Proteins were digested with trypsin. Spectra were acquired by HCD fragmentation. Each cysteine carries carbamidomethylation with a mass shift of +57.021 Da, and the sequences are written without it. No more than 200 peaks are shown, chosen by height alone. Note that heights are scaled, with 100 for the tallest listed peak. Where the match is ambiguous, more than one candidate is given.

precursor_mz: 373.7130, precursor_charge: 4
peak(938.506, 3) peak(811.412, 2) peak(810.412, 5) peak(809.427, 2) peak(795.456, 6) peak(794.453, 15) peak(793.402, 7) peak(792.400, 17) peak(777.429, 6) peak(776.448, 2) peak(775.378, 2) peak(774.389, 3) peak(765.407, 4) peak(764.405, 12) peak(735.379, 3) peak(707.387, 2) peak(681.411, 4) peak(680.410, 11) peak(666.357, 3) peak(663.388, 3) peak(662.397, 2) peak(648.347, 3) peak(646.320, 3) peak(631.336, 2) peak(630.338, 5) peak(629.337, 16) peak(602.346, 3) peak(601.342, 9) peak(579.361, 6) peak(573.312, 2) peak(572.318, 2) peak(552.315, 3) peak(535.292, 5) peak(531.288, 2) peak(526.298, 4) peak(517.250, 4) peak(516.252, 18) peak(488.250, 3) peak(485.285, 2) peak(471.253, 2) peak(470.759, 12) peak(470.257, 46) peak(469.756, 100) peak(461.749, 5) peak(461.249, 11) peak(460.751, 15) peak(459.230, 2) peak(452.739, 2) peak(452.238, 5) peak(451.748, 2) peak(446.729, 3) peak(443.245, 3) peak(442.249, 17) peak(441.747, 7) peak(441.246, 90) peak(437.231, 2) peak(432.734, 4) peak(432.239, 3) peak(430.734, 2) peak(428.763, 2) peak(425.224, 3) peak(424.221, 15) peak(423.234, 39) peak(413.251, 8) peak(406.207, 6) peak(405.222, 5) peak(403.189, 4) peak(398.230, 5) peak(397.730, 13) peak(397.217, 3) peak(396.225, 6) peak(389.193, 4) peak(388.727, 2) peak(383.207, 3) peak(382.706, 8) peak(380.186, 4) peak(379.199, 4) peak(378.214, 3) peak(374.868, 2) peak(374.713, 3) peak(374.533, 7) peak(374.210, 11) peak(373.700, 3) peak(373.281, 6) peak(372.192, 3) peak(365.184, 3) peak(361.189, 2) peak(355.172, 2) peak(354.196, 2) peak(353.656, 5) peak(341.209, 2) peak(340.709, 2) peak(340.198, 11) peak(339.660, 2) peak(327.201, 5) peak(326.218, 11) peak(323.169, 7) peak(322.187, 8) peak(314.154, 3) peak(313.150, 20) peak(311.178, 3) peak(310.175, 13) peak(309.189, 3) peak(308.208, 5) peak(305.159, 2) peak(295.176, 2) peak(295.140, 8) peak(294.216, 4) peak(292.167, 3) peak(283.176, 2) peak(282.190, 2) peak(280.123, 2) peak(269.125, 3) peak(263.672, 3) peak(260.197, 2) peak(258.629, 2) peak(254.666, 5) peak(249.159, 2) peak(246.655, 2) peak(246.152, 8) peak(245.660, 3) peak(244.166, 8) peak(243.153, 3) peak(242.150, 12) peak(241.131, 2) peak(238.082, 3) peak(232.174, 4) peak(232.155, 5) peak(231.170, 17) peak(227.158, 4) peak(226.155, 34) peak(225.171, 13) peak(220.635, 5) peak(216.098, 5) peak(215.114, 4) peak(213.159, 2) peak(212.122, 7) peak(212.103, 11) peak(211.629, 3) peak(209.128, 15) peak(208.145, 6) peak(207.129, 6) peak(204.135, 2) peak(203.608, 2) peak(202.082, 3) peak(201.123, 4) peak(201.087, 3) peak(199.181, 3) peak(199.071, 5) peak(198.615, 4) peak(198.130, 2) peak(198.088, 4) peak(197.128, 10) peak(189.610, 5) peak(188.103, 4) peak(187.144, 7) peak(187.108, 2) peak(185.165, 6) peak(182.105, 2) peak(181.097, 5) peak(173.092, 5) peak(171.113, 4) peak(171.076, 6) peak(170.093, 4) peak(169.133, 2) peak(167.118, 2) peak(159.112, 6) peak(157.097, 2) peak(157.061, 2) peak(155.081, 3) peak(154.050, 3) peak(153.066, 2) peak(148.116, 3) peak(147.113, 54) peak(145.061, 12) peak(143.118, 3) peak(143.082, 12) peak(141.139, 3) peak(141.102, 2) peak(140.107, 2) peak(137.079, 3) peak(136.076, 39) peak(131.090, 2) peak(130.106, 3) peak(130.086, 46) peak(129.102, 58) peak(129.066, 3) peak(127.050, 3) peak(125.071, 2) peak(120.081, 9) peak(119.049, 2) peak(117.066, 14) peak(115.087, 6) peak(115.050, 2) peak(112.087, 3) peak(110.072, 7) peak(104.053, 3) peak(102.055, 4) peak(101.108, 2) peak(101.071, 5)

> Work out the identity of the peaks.
147.113 y1 +K | 310.175 y2 +Y | 579.361 y4 +RL | 680.410 y5 +T | 340.709 y5^2 | 794.453 y6 +N | 397.730 y6^2 | 938.506 y8 +GS | 469.756 y8^2 | 526.298 y9^2 +L | 226.155 b2 +KP | 340.198 b3 +N | 441.246 b4 +T | 535.292 b10^2 | 129.102 y1-H2O | 130.086 y1-NH3 | 292.167 y2-H2O | 662.397 y5-H2O | 663.388 y5-NH3 | 776.448 y6-H2O | 777.429 y6-NH3 | 388.727 y6-H2O^2 | 432.239 y7-H2O^2 | 432.734 y7-NH3^2 | 460.751 y8-H2O^2 | 208.145 b2-H2O | 209.128 b2-NH3 | 322.187 b3-H2O | 323.169 b3-NH3 | 423.234 b4-H2O | 424.221 b4-NH3 | 212.122 b4-H2O^2 | 101.108 a1 | 413.251 a4 | 117.066 internal GS-CO | 127.050 internal GS-H2O | 143.118 internal LG-CO | 145.061 internal GS | 171.113 internal LG | 188.103 internal NT-CO | 198.088 internal NT-H2O | 202.082 internal SN | 212.103 internal PN | 216.098 internal NT | 295.140 internal PNT-H2O | 313.150 internal PNT | 459.230 internal SNTR | 485.285 internal NTRL | 112.087 imm R-NH3 | 136.076 imm Y | 130.106 y1-H2O+i | 131.090 y1-NH3+i | 137.079 imm Y+i | 148.116 y1+i | 227.158 b2+i | 311.178 y2+i | 314.154 internal PNT+i | 398.230 y6^2+i | 425.224 b4-NH3+i | 442.249 b4+i | 461.249 y8-H2O^2+i | 461.749 y8-H2O^2+2i | 470.257 y8^2+i | 470.759 y8^2+2i | 681.411 y5+i | 795.456 y6+i

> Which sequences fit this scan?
{"KPNTLGSNTRLYK": "99%"}

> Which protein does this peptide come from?
UDP-glucuronosyltransferase 2B15 (UGT2B15, P54855), residues 344 to 356; it is shared, with other genes numbering 1.